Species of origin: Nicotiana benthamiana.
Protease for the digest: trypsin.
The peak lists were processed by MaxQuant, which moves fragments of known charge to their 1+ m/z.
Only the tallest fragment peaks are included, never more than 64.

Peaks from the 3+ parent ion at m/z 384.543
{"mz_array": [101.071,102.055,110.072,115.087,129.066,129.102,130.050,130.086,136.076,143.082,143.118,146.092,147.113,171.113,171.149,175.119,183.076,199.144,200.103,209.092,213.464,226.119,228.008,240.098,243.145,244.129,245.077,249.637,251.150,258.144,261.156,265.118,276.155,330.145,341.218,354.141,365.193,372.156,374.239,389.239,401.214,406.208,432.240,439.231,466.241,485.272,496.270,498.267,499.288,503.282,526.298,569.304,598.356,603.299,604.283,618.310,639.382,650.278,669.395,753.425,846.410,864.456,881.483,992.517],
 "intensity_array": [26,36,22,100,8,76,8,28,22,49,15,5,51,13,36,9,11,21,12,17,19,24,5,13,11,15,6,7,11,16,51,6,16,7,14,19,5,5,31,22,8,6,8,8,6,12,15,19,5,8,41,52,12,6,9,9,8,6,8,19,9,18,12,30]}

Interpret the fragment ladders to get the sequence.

The precursor at m/z 384.543 with charge 3+ has a neutral mass of 1150.607 Da.

We read the y series from the C-terminus, starting from water plus a proton (19.018):
y1 147.113: +128.095 = K
y2 276.155: +129.042 = E
y3 389.239: +113.084 = L/I
y4 526.298: +137.059 = H
y5 639.382: +113.084 = L/I
y6 753.425: +114.043 = N
y7 881.483: +128.058 = Q
From the last y ion to the whole peptide (MH+): 270.13 = a gap (could be N + R, in either order)

Sequence with mass gaps: <270.13>QNLHLEK. Mass does not tell L from I, so L stands for either.

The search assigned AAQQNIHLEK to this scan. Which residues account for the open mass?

270.13: AAQ, 270.133 by calculation
Calculated mass 1150.609 Da; observed 1150.607 Da.

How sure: near certain
Fragment assignments: 101.071 is Imm-Q | 102.055 is Imm-E | 110.072 is Imm-H | 115.087 is a(2) | 129.102 is y(1)-H2O | 130.086 is y(1)-NH3 | 143.082 is b(2) | 147.113 is y(1) | 243.145 is a(3) | 258.144 is y(2)-H2O | 276.155 is y(2) | 365.193 is int(NIH) | 389.239 is y(3) | 432.240 is y(7)-H2O++ | 496.270 is y(8)-H2O++ | 526.298 is y(4) | 639.382 is y(5) | 753.425 is y(6) | 864.456 is y(7)-NH3 | 881.483 is y(7) | 992.517 is y(8)-NH3